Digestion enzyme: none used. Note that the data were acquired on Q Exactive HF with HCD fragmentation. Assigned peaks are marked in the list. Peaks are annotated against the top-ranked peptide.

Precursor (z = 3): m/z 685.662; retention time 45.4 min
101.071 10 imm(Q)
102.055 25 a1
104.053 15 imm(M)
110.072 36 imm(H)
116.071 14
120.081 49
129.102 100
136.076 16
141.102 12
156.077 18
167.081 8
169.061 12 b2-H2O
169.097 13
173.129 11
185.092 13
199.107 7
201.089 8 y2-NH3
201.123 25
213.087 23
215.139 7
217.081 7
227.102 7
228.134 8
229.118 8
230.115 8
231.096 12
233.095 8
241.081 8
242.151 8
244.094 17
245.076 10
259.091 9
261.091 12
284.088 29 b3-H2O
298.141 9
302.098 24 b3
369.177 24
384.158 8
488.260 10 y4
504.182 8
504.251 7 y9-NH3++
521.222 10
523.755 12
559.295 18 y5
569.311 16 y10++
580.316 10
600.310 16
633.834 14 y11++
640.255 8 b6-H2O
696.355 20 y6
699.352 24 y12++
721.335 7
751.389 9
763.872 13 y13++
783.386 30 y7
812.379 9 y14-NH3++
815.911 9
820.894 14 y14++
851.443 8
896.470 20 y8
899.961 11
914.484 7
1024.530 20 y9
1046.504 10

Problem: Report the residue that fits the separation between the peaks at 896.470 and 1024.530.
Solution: The difference is 128.060, which corresponds to glutamine (Q), residue mass 128.059.

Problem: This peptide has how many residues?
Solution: The peptide has 18 residues.

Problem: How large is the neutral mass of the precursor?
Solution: 2053.964 Da, from (m/z − 1.00728) × 3.

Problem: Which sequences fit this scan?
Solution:
1) EGDLNEMEIQLSHANRQA	fairly high, 90%

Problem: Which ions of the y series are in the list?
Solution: y4, y5, y6, y7, y8, y9, y10, y11, y12, y13 and y14.

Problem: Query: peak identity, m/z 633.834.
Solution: m/z 633.834 is assigned as y11++, that is, the last 11 residues (EIQLSHANRQA), charge 2+.

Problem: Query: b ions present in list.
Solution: b3.

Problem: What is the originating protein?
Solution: Fast skeletal muscle myosin heavy chain isoform 2 (G0YU49), residues 1622 to 1639; the same sequence is also encoded elsewhere (other genes: 3).